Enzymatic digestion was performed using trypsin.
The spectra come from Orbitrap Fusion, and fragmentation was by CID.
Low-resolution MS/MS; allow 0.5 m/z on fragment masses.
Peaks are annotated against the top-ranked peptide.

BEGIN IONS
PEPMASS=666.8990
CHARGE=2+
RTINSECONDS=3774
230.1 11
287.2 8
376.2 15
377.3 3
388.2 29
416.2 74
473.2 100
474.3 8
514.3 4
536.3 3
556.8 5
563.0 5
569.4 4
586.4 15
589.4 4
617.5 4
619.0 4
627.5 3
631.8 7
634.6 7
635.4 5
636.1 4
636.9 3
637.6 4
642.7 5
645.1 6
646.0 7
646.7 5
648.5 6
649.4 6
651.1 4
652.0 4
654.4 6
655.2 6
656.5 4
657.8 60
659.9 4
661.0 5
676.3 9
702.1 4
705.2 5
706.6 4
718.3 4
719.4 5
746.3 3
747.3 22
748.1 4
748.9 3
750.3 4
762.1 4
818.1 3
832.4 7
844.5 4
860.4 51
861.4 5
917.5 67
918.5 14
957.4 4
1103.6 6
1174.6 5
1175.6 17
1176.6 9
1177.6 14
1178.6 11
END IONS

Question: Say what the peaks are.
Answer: 376.2: y1; 473.2: y2; 586.4: y3; 917.5: y6; 287.2: b1; 416.2: b2; 676.3: b4; 747.3: b5; 860.4: b6; 569.4: y3-NH3; 388.2: a2; 719.4: a5; 832.4: a6; 657.8: precursor-H2O^2; 377.3: y1 isotope; 474.3: y2 isotope; 748.1: b5 isotope; 861.4: b6 isotope; 918.5: y6 isotope

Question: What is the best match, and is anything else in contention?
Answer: [TMT6plex]-GEPYALPK[TMT6plex], 99%

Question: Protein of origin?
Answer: Collagen alpha-2(IV) chain (COL4A2, P08572), residues 169 to 176.